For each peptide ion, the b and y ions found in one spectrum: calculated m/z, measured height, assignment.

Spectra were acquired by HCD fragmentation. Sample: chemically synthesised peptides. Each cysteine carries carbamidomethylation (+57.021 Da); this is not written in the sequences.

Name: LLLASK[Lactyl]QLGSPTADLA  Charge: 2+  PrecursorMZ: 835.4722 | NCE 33
mz 227.175 abund 100 = b2
mz 587.304 abund 64 = y6
mz 844.441 abund 62 = y9
mz 826.503 abund 50 = b7
mz 203.139 abund 33 = y2
mz 340.259 abund 29 = b3
mz 939.587 abund 28 = b8
mz 1083.641 abund 22 = b10
mz 411.297 abund 18 = b4
mz 972.500 abund 12 = y10
mz 698.445 abund 12 = b6
mz 996.609 abund 10 = b9

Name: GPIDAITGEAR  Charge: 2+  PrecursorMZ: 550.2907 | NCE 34
mz 175.119 abund 100 = y1
mz 832.416 abund 96 = y8
mz 155.081 abund 78 = b2
mz 717.389 abund 53 = y7
mz 533.268 abund 48 = y5
mz 646.352 abund 44 = y6
mz 945.500 abund 31 = y9
mz 246.156 abund 24 = y2
mz 432.220 abund 22 = y4
mz 268.166 abund 16 = b3
mz 383.193 abund 13 = b4
mz 454.230 abund 9 = b5

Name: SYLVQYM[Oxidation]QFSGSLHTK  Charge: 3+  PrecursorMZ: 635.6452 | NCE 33
mz 251.103 abund 100 = b2
mz 729.389 abund 67 = y7
mz 364.187 abund 41 = b3
mz 876.457 abund 34 = y8
mz 642.357 abund 30 = y6
mz 385.219 abund 25 = y3
mz 1004.516 abund 24 = y9
mz 1314.615 abund 19 = y11
mz 1151.551 abund 17 = y10
mz 147.113 abund 16 = y1
mz 248.160 abund 16 = y2
mz 657.811 abund 11 = y11^2
mz 576.279 abund 10 = y10^2
mz 585.336 abund 9 = y5
mz 721.840 abund 8 = y12^2
mz 498.303 abund 6 = y4
mz 771.375 abund 6 = y13^2
mz 754.377 abund 6 = b6
mz 463.255 abund 5 = b4

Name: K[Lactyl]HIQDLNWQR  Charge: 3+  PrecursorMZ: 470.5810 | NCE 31
mz 603.300 abund 100 = y4
mz 694.352 abund 98 = b5
mz 489.257 abund 66 = y3
mz 338.182 abund 61 = b2
mz 175.119 abund 35 = y1
mz 451.266 abund 35 = b3
mz 303.178 abund 35 = y2
mz 347.680 abund 21 = b5^2
mz 579.325 abund 15 = b4
mz 807.436 abund 13 = b6
mz 290.166 abund 9 = b4^2
mz 921.479 abund 6 = b7
mz 605.310 abund 6 = y9^2
mz 245.132 abund 5 = y3^2
mz 716.384 abund 4 = y5
mz 831.411 abund 4 = y6
mz 302.154 abund 3 = y4^2
mz 554.283 abund 1 = b8^2
mz 404.222 abund 1 = b6^2
mz 536.780 abund 1 = y8^2
mz 480.238 abund 1 = y7^2
mz 1107.558 abund 1 = b8
mz 1072.553 abund 1 = y8
mz 959.469 abund 1 = y7

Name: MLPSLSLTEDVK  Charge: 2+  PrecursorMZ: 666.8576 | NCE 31
mz 147.113 abund 100 = y1
mz 544.795 abund 68 = y10^2
mz 1088.583 abund 62 = y10
mz 246.181 abund 50 = y2
mz 791.415 abund 47 = y7
mz 904.499 abund 42 = y8
mz 991.531 abund 38 = y9
mz 490.251 abund 29 = y4
mz 245.132 abund 22 = b2
mz 591.298 abund 18 = y5
mz 342.185 abund 14 = b3
mz 361.208 abund 14 = y3
mz 704.383 abund 7 = y6
mz 396.211 abund 4 = y7^2
mz 742.417 abund 2 = b7
mz 1201.667 abund 1 = y11
mz 1087.534 abund 1 = b10

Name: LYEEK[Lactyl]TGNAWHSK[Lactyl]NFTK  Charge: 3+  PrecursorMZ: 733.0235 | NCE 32
mz 277.155 abund 100 = b2
mz 960.958 abund 76 = y15^2
mz 731.857 abund 75 = y12^2
mz 933.479 abund 71 = y7
mz 681.333 abund 70 = y11^2
mz 831.915 abund 62 = y13^2
mz 147.113 abund 55 = y1
mz 796.420 abund 53 = y6
mz 896.437 abund 34 = y14^2
mz 509.272 abund 32 = y4
mz 248.160 abund 27 = y2
mz 1119.558 abund 27 = y8
mz 406.197 abund 23 = b3
mz 467.243 abund 22 = y7^2
mz 1361.660 abund 19 = y11
mz 1042.490 abund 19 = y16^2
mz 1462.707 abund 18 = y12
mz 395.229 abund 16 = y3
mz 1190.595 abund 13 = y9
mz 595.801 abund 12 = y9^2
mz 709.388 abund 11 = y5
mz 447.216 abund 9 = b7^2
mz 975.455 abund 8 = b15^2
mz 535.240 abund 7 = b4
mz 735.356 abund 4 = b5
mz 652.823 abund 3 = y10^2
mz 1304.638 abund 3 = y10
mz 1007.468 abund 3 = b8
mz 836.404 abund 2 = b6
mz 893.425 abund 2 = b7
mz 1078.505 abund 2 = b9
mz 1488.675 abund 1 = b12
mz 1025.979 abund 1 = b16^2
mz 355.198 abund 1 = y5^2

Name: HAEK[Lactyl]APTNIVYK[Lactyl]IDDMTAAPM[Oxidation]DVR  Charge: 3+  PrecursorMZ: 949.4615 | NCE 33
mz 633.302 abund 100 = y5
mz 1133.595 abund 87 = b10
mz 609.299 abund 82 = b5
mz 274.187 abund 82 = y2
mz 517.767 abund 69 = b9^2
mz 1296.658 abund 66 = b11
mz 1034.526 abund 65 = b9
mz 704.340 abund 62 = y6
mz 921.442 abund 42 = b8
mz 775.377 abund 41 = y7
mz 876.424 abund 41 = y8
mz 1237.519 abund 35 = y11
mz 175.119 abund 29 = y1
mz 1496.774 abund 24 = b12
mz 538.262 abund 19 = b4
mz 1350.603 abund 17 = y12
mz 567.301 abund 16 = b10^2
mz 748.891 abund 15 = b12^2
mz 1122.492 abund 15 = y10
mz 1007.465 abund 14 = y9
mz 807.400 abund 12 = b7
mz 209.103 abund 10 = b2
mz 461.225 abund 8 = b8^2
mz 1550.719 abund 7 = y13
mz 1036.504 abund 7 = b17^2
mz 1609.858 abund 6 = b13
mz 1713.782 abund 6 = y14
mz 389.214 abund 5 = y3
mz 317.155 abund 5 = y5^2
mz 805.433 abund 4 = b13^2
mz 404.203 abund 4 = b7^2
mz 648.833 abund 3 = b11^2
mz 706.352 abund 3 = b6
mz 353.680 abund 3 = b6^2
mz 857.395 abund 3 = y14^2

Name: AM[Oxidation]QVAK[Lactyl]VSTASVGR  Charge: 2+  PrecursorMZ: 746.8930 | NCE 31
mz 1047.579 abund 100 = y10
mz 677.358 abund 70 = y7
mz 776.426 abund 61 = y8
mz 347.138 abund 54 = b3
mz 976.542 abund 45 = y9
mz 219.080 abund 43 = b2
mz 1146.648 abund 31 = y11
mz 446.207 abund 30 = b4
mz 1274.706 abund 28 = y12
mz 175.119 abund 17 = y1
mz 232.140 abund 15 = y2
mz 590.326 abund 14 = y6
mz 489.278 abund 11 = y5
mz 717.360 abund 10 = b6
mz 517.244 abund 9 = b5
mz 331.209 abund 7 = y3
mz 816.428 abund 3 = b7
mz 637.857 abund 2 = y12^2
mz 711.375 abund 1 = y13^2
mz 488.775 abund 1 = y9^2
mz 524.293 abund 1 = y10^2
mz 1318.667 abund 1 = b13
mz 1075.545 abund 1 = b10

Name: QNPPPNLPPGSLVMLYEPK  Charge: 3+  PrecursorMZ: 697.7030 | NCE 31
mz 244.166 abund 100 = y2
mz 665.857 abund 85 = y12^2
mz 761.394 abund 45 = b7
mz 1233.655 abund 44 = y11
mz 648.310 abund 39 = b6
mz 1330.708 abund 31 = y12
mz 617.331 abund 26 = y11^2
mz 243.109 abund 22 = b2
mz 147.113 abund 21 = y1
mz 780.396 abund 16 = y6
mz 1136.602 abund 12 = y10
mz 437.214 abund 11 = b4
mz 536.271 abund 10 = y4
mz 373.208 abund 7 = y3
mz 879.464 abund 6 = y7
mz 649.356 abund 5 = y5
mz 992.549 abund 5 = y8
mz 925.000 abund 4 = y17^2
mz 187.108 abund 2 = y3^2
mz 534.267 abund 2 = b5
mz 340.162 abund 1 = b3

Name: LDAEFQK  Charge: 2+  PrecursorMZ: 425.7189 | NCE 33
mz 147.113 abund 100 = y1
mz 737.346 abund 90 = y6
mz 422.240 abund 71 = y3
mz 229.118 abund 68 = b2
mz 622.320 abund 67 = y5
mz 275.171 abund 38 = y2
mz 551.282 abund 19 = y4
mz 369.177 abund 9 = y6^2

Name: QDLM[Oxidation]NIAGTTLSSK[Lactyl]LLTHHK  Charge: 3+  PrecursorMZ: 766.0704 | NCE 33
mz 1122.627 abund 100 = y9
mz 783.436 abund 73 = y14^2
mz 1035.595 abund 53 = y8
mz 522.278 abund 53 = y4
mz 284.172 abund 48 = y2
mz 635.362 abund 46 = y5
mz 748.446 abund 40 = y6
mz 244.093 abund 38 = b2
mz 357.177 abund 35 = b3
mz 747.917 abund 32 = y13^2
mz 1235.711 abund 32 = y10
mz 421.231 abund 31 = y3
mz 147.113 abund 29 = y1
mz 1494.828 abund 28 = y13
mz 1565.865 abund 26 = y14
mz 948.562 abund 23 = y7
mz 839.978 abund 20 = y15^2
mz 1336.758 abund 16 = y11
mz 618.359 abund 15 = y10^2
mz 561.817 abund 13 = y9^2
mz 618.255 abund 13 = b5
mz 896.999 abund 13 = y16^2
mz 1437.806 abund 9 = y12
mz 504.212 abund 9 = b4
mz 970.517 abund 8 = y17^2
mz 719.407 abund 8 = y12^2
mz 668.883 abund 8 = y11^2
mz 731.339 abund 6 = b6
mz 518.301 abund 6 = y8^2
mz 474.785 abund 6 = y7^2

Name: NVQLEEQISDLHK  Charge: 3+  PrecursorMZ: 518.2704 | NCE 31
mz 599.315 abund 100 = y5
mz 712.399 abund 60 = y6
mz 214.119 abund 56 = b2
mz 284.172 abund 49 = y2
mz 147.113 abund 36 = y1
mz 969.500 abund 34 = y8
mz 1098.543 abund 31 = y9
mz 670.346 abund 26 = y11^2
mz 342.177 abund 22 = b3
mz 840.457 abund 22 = y7
mz 397.256 abund 21 = y3
mz 512.283 abund 19 = y4
mz 606.317 abund 16 = y10^2
mz 549.775 abund 16 = y9^2
mz 584.304 abund 13 = b5
mz 300.161 abund 11 = y5^2
mz 356.703 abund 7 = y6^2
mz 841.405 abund 5 = b7
mz 1211.627 abund 3 = y10

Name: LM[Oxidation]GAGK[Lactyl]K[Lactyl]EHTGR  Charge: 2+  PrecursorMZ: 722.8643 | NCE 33
mz 1184.602 abund 100 = y10
mz 1056.543 abund 56 = y8
mz 799.406 abund 33 = y6
mz 592.805 abund 31 = y10^2
mz 470.247 abund 27 = y4
mz 333.188 abund 27 = y3
mz 599.290 abund 27 = y5
mz 261.127 abund 25 = b2
mz 232.140 abund 21 = y2
mz 318.148 abund 19 = b3
mz 666.322 abund 19 = y11^2
mz 1127.580 abund 13 = y9
mz 175.119 abund 13 = y1
mz 999.522 abund 10 = y7
mz 528.775 abund 9 = y8^2
mz 389.185 abund 8 = b4
mz 1112.541 abund 6 = b9

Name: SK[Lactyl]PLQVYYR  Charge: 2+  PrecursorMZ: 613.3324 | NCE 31
mz 938.509 abund 100 = y7
mz 288.155 abund 28 = b2
mz 728.373 abund 15 = y5
mz 469.758 abund 12 = y7^2
mz 175.119 abund 7 = y1
mz 600.314 abund 7 = y4
mz 841.457 abund 5 = y6
mz 501.246 abund 4 = y3
mz 385.208 abund 2 = b3
mz 338.182 abund 2 = y2
mz 569.816 abund 2 = y8^2
mz 626.351 abund 1 = b5
mz 444.745 abund 1 = b7^2
mz 888.483 abund 1 = b7
mz 1051.546 abund 1 = b8
mz 364.690 abund 1 = y5^2